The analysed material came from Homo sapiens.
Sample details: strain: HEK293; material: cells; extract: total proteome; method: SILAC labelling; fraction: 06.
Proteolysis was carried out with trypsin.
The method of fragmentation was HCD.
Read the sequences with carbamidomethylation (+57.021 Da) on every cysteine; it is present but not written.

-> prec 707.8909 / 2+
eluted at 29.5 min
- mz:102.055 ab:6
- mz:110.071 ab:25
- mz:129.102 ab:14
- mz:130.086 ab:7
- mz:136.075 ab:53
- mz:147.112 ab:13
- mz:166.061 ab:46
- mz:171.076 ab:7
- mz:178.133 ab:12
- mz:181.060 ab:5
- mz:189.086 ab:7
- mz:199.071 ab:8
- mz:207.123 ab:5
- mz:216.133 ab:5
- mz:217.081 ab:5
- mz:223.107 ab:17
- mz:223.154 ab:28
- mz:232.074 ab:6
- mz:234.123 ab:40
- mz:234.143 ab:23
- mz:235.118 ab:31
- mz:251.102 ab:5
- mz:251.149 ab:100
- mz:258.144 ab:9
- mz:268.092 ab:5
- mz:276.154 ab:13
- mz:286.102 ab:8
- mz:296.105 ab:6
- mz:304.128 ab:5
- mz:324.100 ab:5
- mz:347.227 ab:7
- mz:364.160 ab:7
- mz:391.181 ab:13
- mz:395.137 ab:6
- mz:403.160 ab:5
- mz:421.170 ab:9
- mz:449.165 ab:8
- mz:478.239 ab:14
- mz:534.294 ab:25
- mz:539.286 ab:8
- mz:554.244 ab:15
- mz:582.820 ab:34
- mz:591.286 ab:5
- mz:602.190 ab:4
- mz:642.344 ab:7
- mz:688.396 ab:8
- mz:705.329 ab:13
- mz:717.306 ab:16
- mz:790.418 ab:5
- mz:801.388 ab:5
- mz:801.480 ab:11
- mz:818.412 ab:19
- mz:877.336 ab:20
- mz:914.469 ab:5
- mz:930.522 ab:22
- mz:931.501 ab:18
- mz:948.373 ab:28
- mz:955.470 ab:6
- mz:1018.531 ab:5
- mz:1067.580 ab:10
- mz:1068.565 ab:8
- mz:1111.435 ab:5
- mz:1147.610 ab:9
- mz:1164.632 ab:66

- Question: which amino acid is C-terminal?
  The residue is lysine (K).

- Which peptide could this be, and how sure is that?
  1. LHPHELNNLLSK (confidence 99%)

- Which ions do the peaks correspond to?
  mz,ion
147.112,y(1)
234.143,y(2)
347.227,y(3)
688.396,y(6)
801.480,y(7)
930.522,y(8)
1067.580,y(9)
534.294,y(9)++
1164.632,y(10)
582.820,y(10)++
251.149,b(2)
955.470,b(8)
478.239,b(8)++
129.102,y(1)-H2O
130.086,y(1)-NH3
216.133,y(2)-H2O
1147.610,y(10)-NH3
642.344,y(11)-H2O++
223.154,a(2)
207.123,int HP-CO
235.118,int HP
364.160,int PHE
591.286,int PHELN
705.329,int PHELNN
102.055,Imm-E
110.071,Imm-H
Probable co-eluting peptide: ESSYACYYDEK/2 at m/z 707.77, with b(2) 217.081, y(2) 276.154, y(3) 391.181, y(4) 554.244, y(5) 717.306, y(6) 877.336, y(7) 948.373, y(8) 1111.435